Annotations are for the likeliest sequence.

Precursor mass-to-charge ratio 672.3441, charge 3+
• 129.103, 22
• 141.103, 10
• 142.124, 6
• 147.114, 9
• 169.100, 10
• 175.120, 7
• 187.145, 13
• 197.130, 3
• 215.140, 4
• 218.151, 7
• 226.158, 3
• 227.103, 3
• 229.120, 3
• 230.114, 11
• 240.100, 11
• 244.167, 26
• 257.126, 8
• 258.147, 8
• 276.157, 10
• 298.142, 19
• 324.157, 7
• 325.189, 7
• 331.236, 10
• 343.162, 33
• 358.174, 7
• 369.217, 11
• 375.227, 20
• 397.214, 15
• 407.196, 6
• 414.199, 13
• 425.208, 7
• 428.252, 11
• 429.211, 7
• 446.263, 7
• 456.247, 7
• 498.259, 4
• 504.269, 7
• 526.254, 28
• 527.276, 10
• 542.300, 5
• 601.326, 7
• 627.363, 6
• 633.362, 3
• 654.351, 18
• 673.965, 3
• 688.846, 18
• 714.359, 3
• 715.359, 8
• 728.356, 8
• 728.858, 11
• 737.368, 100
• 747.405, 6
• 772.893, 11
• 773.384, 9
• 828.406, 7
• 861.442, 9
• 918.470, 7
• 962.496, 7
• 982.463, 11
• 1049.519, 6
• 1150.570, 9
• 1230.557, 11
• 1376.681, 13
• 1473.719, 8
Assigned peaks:
  147.114 y1 +K
  244.167 y2 +P
  633.362 y6
  747.405 y7 +N
  861.442 y8 +N
  962.496 y9 +T
  1049.519 y10 +S
  1150.570 y11 +T
  1376.681 y13 +PE
  688.846 y13^2
  1473.719 y14 +P
  737.368 y14^2
  772.893 y15^2 +A
  215.140 b2 +IT
  542.300 b5 +QQA
  129.103 y1-18
  226.158 y2-18
  728.356 y14-18^2
  728.858 y14-17^2
  828.406 y16-17^2
  197.130 b2-18
  325.189 b3-18
  187.145 a2
  324.157 internal-PPE
  358.174 internal-TQQ
  425.208 internal-PPET
  429.211 internal-TQQA
Possible identities:
1. ITQQAPPETSTNNSSSKPK, 0.99
Modified residues: none; Formula: C83H139N25O33; Precursor error: +6.8 ppm; Share of listed intensity explained: 47%; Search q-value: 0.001; Observed mass: 2014.010 Da; Peptide ends: one end was not made by the enzyme

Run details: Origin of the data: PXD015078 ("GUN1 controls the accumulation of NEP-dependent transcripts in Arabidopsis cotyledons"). Organism: Arabidopsis thaliana. The sample: strain: Col-0; genotype: wild type; material: seedlings (cotyledons); treatment: lincomycin; time: 6 days after sowing; extract: soluble protein fraction. Enzymatic digestion was performed using trypsin. What were the spectra measured on? Q Exactive.